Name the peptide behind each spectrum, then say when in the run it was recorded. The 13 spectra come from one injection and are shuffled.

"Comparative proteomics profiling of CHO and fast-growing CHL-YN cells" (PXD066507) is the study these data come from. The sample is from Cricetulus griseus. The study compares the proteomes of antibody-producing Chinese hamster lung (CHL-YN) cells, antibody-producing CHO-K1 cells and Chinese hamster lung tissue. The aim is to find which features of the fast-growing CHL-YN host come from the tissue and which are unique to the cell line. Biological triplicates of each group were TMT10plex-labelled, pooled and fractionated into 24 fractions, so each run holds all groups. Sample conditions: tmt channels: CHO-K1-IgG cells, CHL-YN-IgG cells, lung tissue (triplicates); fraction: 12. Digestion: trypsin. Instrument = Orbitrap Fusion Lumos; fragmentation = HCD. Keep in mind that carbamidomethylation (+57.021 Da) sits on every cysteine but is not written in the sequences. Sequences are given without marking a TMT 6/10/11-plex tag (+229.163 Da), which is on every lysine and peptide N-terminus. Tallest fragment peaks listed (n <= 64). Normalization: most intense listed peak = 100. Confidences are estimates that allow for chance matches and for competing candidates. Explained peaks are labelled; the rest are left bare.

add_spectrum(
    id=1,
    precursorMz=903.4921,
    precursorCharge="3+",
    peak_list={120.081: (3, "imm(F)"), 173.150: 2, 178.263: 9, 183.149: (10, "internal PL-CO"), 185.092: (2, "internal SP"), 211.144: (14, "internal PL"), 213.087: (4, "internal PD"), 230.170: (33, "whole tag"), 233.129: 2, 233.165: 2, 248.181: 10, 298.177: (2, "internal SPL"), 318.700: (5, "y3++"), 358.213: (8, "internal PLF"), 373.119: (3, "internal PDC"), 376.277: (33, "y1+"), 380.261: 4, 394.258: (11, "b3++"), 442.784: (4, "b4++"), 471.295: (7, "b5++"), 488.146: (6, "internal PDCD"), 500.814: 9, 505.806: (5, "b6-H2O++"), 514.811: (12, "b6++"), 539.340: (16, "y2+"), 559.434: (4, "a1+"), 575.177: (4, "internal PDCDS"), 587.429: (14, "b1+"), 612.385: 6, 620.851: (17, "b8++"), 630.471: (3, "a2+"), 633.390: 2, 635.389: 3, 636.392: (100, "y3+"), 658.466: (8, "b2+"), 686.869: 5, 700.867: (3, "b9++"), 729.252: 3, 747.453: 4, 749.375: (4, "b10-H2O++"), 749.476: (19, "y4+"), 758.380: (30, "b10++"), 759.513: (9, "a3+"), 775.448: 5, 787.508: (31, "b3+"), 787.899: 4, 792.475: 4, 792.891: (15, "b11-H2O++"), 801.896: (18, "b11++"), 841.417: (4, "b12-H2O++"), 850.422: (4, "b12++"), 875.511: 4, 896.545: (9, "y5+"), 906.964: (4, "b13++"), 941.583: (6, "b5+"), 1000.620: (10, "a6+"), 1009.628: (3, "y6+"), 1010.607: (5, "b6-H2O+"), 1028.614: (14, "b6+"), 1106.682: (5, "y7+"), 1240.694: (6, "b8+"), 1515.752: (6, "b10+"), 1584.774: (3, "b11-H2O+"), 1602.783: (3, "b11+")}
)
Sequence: KAEPGSPDCDSPLFLPYK
Confidence: very strong, 99%
Elution time: 61.1 minutes

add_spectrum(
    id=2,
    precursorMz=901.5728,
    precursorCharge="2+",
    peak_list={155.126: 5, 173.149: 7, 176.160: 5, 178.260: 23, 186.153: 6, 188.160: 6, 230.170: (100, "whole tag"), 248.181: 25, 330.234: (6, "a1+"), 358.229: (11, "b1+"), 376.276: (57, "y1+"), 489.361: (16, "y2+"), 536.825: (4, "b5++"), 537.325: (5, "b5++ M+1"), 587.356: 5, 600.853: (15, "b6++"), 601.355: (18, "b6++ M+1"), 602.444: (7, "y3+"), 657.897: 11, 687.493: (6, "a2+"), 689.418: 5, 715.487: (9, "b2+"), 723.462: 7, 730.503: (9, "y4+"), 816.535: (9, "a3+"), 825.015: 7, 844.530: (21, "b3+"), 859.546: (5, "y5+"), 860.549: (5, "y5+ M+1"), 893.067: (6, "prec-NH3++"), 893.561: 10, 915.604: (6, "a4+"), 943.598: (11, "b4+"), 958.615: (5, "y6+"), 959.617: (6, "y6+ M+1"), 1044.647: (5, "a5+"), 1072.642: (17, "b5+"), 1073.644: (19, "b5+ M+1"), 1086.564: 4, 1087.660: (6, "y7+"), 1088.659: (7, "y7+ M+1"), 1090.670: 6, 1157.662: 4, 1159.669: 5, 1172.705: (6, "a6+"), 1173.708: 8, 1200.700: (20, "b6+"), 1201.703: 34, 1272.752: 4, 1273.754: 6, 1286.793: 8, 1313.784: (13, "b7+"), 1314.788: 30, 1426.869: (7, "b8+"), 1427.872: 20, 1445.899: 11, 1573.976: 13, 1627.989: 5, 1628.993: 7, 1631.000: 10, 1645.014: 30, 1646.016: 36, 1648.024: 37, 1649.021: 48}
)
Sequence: QKEVEQLIK
Confidence: very strong, 99%
Elution time: 51.4 minutes

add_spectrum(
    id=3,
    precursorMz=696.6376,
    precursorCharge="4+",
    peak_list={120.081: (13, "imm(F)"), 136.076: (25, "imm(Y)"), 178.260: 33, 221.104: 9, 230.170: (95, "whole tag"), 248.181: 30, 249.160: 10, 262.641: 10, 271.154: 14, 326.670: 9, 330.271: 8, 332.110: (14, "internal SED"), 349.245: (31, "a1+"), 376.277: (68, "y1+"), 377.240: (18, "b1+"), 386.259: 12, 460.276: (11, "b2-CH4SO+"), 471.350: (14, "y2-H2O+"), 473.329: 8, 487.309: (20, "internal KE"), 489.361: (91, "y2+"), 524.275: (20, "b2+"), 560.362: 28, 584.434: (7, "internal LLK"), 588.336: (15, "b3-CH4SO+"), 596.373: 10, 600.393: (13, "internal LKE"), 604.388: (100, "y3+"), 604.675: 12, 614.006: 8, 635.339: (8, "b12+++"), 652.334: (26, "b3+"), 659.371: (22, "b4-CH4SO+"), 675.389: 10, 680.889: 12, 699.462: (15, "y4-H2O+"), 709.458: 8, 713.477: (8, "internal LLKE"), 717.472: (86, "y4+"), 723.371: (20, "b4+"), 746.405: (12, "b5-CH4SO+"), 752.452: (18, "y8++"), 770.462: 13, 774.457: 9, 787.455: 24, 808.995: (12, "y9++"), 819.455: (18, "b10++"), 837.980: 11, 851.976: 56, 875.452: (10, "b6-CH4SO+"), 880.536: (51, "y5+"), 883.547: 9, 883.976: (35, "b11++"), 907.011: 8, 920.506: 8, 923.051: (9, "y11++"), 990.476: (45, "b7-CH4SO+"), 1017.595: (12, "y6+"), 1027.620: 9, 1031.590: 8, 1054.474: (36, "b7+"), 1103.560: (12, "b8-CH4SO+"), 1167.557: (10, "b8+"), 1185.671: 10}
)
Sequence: FM[Oxidation]QASEDLLKEHYIDLK
Confidence: very strong, 99%
Elution time: 64.0 minutes

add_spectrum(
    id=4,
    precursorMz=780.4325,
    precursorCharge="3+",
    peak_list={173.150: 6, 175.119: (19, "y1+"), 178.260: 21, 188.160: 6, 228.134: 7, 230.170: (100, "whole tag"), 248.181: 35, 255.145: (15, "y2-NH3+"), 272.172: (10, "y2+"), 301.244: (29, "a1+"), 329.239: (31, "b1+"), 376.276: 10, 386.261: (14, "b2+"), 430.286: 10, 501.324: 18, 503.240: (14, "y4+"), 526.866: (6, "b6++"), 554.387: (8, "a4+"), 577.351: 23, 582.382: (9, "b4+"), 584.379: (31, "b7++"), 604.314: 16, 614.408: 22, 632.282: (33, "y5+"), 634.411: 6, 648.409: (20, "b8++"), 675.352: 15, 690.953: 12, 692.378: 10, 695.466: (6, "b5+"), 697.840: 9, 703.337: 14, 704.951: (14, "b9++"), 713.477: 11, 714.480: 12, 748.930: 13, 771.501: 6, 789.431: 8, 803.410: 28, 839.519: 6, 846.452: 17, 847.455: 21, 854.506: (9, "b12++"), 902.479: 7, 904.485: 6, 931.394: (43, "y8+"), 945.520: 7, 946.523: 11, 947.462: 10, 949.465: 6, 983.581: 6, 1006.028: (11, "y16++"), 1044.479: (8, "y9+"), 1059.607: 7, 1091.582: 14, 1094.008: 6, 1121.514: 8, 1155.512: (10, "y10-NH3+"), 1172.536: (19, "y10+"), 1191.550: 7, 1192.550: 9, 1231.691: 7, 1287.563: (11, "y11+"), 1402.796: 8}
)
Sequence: VGPVIKDQLPSDEACPR
Confidence: very strong, 99%
Elution time: 51.1 minutes

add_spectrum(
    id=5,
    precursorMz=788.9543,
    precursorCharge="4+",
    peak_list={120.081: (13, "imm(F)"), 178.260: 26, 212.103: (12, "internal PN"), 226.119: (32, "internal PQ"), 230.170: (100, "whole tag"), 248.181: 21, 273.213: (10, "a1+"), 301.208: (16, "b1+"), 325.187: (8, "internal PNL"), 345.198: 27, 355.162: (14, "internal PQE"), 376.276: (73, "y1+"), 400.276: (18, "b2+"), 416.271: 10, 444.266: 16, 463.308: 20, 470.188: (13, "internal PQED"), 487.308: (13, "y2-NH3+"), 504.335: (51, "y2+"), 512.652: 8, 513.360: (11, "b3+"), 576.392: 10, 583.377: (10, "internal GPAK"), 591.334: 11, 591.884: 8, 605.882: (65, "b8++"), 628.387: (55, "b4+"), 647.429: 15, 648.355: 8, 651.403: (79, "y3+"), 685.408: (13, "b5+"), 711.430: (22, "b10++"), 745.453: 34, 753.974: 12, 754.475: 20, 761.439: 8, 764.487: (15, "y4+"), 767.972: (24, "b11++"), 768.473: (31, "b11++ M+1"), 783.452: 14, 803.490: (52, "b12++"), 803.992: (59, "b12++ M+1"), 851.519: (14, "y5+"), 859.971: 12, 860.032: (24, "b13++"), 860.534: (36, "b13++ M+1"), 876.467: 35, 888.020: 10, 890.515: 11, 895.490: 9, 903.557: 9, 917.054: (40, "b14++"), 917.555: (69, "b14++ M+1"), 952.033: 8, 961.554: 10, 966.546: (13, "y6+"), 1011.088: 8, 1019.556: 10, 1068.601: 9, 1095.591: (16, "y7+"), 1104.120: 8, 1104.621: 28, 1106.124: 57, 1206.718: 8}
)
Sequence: AVLDGPAKPNLALNPQEDSLFQK
Confidence: very strong, 99%
Likely interfering peptide: DVFGLDLKENEALSK/3 at m/z 789.12, with 444.266 is b2+, 463.308 is y2+, 576.392 is y3+, 591.334 is b3+, 647.429 is y4+, 648.355 is b4+, 761.439 is b5+, 876.467 is b6+, 890.515 is y6+, 1019.556 is y7+
Elution time: 64.7 minutes

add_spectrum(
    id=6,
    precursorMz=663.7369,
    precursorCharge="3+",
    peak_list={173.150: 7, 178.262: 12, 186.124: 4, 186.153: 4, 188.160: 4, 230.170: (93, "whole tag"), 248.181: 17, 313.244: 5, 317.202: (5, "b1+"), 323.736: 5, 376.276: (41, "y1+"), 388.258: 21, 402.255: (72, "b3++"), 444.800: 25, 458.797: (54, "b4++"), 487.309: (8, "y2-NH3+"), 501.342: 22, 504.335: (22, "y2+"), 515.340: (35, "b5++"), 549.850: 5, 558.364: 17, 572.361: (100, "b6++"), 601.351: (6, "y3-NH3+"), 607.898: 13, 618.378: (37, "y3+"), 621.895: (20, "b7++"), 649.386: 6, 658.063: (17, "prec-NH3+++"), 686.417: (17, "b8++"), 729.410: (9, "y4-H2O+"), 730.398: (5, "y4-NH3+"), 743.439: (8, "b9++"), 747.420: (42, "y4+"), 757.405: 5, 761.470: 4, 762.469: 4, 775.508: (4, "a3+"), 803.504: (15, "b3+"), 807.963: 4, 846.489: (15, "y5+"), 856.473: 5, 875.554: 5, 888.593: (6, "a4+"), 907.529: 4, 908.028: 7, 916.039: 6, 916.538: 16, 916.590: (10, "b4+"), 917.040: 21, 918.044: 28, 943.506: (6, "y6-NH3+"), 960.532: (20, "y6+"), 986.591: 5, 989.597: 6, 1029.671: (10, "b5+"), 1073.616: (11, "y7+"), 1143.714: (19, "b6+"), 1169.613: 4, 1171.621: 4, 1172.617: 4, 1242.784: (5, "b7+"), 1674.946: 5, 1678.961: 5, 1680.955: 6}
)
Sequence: SKELLNVENQK
Confidence: very strong, 99%
Elution time: 47.9 minutes

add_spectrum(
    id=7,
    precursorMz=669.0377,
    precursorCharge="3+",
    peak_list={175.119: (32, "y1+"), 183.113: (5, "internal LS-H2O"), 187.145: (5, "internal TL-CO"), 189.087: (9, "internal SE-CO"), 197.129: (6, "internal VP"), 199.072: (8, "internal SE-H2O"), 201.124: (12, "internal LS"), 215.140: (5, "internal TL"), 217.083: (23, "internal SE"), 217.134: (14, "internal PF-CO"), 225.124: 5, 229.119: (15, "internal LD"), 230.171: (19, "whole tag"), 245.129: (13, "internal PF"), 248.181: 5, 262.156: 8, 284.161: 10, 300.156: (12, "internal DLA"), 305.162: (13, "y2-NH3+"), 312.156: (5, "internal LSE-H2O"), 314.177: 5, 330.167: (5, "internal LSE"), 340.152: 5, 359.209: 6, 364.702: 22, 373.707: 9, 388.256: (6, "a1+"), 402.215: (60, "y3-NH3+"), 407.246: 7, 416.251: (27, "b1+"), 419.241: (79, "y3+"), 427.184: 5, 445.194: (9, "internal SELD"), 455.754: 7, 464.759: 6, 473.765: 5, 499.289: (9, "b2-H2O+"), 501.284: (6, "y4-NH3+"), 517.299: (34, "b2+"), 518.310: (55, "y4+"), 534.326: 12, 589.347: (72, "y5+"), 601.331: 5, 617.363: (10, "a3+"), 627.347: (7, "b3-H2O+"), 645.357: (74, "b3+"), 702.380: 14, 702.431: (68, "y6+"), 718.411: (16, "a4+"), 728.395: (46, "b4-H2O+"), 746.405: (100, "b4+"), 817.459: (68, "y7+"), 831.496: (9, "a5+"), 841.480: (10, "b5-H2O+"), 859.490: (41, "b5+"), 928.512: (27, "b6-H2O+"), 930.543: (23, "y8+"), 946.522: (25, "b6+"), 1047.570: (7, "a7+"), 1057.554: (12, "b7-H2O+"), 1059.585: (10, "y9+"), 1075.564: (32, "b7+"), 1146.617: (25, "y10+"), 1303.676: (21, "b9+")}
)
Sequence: WTQTLSELDLAVPFR
Confidence: very strong, 99%
Elution time: 79.7 minutes

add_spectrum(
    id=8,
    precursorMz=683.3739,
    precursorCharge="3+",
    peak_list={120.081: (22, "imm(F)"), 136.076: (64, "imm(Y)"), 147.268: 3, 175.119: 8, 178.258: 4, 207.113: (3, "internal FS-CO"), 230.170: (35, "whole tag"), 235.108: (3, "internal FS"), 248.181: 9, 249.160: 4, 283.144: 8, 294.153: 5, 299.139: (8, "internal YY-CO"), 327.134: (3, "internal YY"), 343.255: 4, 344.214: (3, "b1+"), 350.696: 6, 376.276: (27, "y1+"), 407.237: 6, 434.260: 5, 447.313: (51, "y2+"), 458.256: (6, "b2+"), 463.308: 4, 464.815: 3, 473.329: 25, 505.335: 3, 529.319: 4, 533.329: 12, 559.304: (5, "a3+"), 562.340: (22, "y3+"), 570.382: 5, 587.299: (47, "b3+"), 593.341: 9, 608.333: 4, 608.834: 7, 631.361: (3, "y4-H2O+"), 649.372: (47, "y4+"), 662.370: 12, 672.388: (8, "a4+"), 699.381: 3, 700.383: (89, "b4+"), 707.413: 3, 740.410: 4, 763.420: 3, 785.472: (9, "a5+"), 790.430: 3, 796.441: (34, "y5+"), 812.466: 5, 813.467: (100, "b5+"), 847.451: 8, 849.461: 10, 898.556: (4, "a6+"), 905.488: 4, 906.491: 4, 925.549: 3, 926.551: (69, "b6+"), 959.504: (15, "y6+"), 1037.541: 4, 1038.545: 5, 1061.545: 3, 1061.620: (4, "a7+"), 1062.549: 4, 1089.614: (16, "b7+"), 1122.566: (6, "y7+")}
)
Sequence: NNELILYYFSDAK
Confidence: very strong, 99%
Elution time: 73.9 minutes

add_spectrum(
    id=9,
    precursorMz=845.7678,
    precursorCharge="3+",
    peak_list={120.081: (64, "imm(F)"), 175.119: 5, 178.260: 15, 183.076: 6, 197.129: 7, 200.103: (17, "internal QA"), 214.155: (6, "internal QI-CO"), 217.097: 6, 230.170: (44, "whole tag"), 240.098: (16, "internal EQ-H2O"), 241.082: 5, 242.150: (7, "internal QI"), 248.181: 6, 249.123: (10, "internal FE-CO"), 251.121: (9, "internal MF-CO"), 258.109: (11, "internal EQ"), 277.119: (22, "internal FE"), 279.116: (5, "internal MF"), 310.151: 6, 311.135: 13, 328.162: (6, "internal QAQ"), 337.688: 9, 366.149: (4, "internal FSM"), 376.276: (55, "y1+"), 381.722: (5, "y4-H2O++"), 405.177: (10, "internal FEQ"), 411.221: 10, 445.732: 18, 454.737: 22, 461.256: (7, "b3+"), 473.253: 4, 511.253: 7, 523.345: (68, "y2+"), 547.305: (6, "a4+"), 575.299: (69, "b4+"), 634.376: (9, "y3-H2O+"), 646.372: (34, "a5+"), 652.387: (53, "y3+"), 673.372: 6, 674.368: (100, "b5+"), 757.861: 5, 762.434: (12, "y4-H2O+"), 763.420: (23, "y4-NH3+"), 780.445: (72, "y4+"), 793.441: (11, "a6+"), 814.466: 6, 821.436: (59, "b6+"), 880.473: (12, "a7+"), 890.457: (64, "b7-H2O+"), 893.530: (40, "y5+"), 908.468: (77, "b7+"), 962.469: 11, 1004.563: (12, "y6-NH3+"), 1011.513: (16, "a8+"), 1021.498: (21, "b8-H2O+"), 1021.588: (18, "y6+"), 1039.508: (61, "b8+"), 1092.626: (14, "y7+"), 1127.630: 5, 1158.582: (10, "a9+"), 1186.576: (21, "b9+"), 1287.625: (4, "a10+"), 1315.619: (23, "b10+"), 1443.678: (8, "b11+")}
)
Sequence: GSSNVFSMFEQAQIQEFK
Confidence: very strong, 99%
Elution time: 75.8 minutes

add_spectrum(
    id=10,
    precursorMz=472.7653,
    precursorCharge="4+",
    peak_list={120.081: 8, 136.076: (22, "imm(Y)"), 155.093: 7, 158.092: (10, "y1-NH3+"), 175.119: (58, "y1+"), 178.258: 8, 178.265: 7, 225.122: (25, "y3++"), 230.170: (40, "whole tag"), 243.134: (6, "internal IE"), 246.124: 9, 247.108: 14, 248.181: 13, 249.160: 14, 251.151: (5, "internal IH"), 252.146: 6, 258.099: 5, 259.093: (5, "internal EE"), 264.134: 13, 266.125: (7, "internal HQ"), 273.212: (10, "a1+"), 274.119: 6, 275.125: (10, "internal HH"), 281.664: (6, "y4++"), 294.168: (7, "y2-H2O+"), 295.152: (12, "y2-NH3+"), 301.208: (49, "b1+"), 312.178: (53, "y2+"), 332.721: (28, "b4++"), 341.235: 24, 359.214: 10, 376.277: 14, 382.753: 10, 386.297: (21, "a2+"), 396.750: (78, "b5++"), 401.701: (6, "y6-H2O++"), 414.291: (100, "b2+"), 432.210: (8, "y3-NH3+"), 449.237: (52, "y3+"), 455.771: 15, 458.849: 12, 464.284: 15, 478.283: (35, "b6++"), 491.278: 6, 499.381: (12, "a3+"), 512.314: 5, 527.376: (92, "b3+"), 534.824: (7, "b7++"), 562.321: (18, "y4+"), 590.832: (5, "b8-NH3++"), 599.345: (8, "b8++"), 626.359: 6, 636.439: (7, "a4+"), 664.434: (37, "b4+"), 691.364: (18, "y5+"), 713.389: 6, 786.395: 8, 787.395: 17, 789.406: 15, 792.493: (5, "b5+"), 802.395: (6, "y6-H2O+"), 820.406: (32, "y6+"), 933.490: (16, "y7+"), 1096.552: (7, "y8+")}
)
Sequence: AIIHQYIEEIHHR
Confidence: very strong, 99%
Elution time: 50.8 minutes

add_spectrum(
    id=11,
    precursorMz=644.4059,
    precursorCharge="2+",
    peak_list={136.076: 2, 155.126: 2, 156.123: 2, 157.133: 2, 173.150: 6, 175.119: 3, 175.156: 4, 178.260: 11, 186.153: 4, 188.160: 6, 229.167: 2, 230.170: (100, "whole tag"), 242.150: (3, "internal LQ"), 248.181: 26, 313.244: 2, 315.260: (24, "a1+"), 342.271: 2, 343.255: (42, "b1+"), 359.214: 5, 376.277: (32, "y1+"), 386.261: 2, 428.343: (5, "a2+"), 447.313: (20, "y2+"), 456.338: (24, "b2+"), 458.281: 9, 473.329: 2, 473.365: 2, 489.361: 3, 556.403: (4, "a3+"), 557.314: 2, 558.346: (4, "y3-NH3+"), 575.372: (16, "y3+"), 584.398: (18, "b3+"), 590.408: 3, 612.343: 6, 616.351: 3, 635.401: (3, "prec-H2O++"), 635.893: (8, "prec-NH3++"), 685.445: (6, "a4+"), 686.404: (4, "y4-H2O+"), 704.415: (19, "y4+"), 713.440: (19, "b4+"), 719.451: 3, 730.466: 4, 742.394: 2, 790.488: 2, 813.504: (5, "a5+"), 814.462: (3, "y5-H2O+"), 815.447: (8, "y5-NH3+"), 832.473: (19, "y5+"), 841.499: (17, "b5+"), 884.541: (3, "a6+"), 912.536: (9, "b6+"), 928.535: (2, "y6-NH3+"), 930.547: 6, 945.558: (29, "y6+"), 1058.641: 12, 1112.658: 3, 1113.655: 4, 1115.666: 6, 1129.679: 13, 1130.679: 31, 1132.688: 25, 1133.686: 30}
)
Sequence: LLQEQAK
Confidence: very strong, 99%
Elution time: 45.4 minutes

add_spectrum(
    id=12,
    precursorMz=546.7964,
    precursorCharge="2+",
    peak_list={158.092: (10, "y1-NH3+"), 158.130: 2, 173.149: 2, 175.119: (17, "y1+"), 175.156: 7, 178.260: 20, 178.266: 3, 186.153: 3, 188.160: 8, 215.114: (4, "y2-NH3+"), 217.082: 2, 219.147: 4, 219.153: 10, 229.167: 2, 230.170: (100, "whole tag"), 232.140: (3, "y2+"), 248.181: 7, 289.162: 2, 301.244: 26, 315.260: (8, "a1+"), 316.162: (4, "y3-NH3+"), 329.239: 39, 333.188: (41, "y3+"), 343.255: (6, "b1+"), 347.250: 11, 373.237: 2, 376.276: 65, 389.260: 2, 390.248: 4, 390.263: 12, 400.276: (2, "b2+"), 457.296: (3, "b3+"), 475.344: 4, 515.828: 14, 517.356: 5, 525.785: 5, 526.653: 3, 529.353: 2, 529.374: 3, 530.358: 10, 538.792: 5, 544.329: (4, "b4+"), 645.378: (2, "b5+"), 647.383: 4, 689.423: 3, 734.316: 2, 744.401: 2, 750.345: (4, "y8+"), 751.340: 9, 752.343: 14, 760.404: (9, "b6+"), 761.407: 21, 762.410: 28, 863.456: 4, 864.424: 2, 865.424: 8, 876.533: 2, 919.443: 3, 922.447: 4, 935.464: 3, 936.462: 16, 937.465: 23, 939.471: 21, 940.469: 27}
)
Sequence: IGGSTDTGR
Confidence: very strong, 99%
Elution time: 24.1 minutes

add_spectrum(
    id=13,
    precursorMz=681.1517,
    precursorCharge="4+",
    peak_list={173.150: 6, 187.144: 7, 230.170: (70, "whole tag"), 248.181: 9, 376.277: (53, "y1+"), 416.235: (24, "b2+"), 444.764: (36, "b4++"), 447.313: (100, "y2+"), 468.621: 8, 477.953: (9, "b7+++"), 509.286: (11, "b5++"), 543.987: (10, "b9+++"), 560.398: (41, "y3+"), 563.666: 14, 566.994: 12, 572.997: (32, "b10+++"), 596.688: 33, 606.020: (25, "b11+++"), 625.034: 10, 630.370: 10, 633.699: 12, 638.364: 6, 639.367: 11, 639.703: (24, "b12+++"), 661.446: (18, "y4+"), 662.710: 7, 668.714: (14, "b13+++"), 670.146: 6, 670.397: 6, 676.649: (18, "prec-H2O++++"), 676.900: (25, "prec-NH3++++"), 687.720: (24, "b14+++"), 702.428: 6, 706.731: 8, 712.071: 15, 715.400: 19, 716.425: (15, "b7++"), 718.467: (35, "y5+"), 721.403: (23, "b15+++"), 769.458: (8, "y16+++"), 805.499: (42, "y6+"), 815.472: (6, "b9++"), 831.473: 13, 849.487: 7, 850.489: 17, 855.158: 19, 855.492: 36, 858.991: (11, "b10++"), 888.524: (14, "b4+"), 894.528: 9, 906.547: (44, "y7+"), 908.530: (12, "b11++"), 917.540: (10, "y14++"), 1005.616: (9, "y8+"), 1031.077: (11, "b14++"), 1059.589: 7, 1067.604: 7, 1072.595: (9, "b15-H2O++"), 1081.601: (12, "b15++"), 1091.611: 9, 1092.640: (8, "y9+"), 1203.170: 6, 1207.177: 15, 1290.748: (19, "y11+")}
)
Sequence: ADKDEGKPTSVTSGTLAK
Confidence: very strong, 99%
Elution time: 41.0 minutes